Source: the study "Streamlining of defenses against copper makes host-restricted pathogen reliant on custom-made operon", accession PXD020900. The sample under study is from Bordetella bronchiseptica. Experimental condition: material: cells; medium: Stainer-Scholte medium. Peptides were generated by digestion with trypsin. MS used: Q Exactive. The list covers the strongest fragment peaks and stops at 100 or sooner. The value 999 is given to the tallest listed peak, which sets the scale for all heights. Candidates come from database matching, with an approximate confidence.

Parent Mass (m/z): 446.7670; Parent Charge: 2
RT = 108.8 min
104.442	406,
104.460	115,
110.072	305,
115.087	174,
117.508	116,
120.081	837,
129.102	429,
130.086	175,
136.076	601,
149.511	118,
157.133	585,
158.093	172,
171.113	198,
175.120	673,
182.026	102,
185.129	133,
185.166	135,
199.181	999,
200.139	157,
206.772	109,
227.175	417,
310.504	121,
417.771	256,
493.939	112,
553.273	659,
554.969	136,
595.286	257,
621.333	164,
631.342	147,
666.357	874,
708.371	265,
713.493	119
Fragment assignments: {"y1": 175.120, "y5": 553.273, "y6": 666.357, "b2": 227.175, "y1-NH3": 158.093, "a2": 199.181, "int LG": 171.113, "imm Y": 136.076}
Leading candidate: LLLGASYR (0.90)
Formula: C41H69N11O11; Theoretical neutral mass: 891.5178 Da; Error: +1.8 ppm; Explained intensity: 46%; Bonds covered: 3 of 7; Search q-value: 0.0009; Protein: FCD domain protein (L490_0678, A0ABR4RGJ4); Precursor neutral mass: 891.519 Da